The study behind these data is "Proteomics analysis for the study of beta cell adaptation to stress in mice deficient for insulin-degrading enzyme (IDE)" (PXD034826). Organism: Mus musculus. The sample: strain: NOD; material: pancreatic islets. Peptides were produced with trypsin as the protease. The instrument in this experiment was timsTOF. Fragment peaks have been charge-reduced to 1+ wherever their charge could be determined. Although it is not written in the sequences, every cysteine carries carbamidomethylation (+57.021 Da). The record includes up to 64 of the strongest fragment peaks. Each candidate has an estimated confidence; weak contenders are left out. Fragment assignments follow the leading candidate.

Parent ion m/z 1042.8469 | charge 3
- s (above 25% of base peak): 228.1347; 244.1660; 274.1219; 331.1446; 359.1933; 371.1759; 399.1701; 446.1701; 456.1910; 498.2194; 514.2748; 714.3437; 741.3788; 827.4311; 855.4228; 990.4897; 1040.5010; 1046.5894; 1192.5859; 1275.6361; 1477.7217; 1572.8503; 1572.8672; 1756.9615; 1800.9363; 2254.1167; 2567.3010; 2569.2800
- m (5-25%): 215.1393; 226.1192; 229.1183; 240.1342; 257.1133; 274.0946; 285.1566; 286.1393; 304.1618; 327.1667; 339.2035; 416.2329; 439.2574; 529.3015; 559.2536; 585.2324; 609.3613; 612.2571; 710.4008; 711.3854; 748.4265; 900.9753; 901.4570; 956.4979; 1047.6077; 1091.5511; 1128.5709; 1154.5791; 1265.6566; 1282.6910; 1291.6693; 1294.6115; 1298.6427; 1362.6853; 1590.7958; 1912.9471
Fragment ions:
| m/z | ion |
|---|---|
| 514.2748 | y_5 |
| 710.4008 | y_7 +PV |
| 1275.6361 | y_12 |
| 1912.9471 | y_17 |
| 1192.5859 | y_22^2 |
| 274.1219 | b_2 +IC |
| 331.1446 | b_3 +G |
| 559.2536 | b_5 +LD |
| 1298.6427 | b_24-17^2 |
Peptide: ICGLDPSSTLGIYFEVVN(deam)QHNAPVPQGGR
How sure: 0.35
Other possibilities: ICGLDPSSTLGIYFEVVNQ(deam)HNAPVPQGGR [0.25]; ICGLDPSSTLGIYFEVVNQHN(deam)APVPQGGR [0.25]
The site of the modification is ambiguous.
Protein match: Protein transport protein Sec23B (Sec23b, Q9D662)
Location: 450-478
Species: Mus musculus
Measured neutral mass: 3125.519 Da